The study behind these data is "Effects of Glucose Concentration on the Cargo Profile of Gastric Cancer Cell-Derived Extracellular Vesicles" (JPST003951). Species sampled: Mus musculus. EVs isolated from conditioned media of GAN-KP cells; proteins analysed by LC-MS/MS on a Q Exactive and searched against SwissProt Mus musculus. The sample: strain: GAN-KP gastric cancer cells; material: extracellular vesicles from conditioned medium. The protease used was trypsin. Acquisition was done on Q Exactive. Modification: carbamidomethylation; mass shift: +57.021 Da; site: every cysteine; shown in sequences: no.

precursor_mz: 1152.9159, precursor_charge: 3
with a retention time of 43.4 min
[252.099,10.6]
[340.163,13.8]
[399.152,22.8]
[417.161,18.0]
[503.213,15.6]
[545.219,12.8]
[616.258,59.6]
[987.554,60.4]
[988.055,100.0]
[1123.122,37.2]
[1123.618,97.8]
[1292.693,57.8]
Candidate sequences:
1. [Acetyl]-ASSEQAEQPNQPSSPPGSENVVPREPLIATAVK, 0.60
2. other, 0.40
Observed mass: 3455.726 Da
Explained peaks: 988.055 is y19 2+ M+1; 1123.618 is y22 2+ M+1; 987.554 is y19 2+; 616.258 is b6; 1292.693 is y25 2+; 1123.122 is y22 2+; 399.152 is b4-H2O; 417.161 is b4; 340.163 is int(QPN); 545.219 is b5